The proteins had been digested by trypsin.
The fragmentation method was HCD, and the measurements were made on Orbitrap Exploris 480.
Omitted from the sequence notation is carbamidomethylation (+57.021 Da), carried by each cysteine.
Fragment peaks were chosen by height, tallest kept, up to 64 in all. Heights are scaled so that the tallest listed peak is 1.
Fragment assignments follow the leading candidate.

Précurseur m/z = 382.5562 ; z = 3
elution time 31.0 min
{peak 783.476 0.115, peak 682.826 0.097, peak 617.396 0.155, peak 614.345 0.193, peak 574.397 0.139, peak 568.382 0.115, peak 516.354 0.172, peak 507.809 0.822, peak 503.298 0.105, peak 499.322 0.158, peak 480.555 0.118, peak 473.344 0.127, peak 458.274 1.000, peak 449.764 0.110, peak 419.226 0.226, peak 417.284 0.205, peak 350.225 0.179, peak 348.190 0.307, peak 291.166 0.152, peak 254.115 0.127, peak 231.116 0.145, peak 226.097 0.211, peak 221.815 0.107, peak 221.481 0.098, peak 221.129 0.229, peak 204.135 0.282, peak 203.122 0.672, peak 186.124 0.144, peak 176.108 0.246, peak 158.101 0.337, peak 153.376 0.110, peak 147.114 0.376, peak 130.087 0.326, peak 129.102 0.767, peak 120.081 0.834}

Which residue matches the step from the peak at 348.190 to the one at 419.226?
The gap is 71.036, which matches alanine (A), residue mass 71.037.

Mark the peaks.
458.274 (y9^2); 507.809 (y10^2); 129.102 (y1-H2O); 203.122 (a2); 147.114 (y1); 130.087 (y1-NH3); 348.190 (y4); 204.135 (y2); 419.226 (y5); 614.345 (b5); 291.166 (y3); 231.116 (b2); 186.124 (y2-H2O); 449.764 (y9-NH3^2)

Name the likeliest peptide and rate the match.
MVIRNIAGSGK (prob. 99%)